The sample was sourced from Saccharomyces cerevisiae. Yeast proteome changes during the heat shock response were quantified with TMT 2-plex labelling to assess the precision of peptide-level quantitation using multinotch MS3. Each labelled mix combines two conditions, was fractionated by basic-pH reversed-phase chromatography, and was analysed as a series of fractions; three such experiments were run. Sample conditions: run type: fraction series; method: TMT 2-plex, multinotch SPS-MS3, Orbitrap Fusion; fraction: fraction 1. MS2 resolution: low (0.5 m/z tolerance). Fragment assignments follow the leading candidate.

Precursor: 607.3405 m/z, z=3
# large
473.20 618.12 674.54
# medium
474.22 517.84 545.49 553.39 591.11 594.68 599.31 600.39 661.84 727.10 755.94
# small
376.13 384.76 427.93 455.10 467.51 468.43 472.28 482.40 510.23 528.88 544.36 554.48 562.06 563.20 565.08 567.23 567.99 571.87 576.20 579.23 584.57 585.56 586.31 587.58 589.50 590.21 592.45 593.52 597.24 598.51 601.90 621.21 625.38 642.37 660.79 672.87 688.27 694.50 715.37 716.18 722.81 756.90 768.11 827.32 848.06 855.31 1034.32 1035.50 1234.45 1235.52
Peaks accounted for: none
Likeliest peptide: no reliable match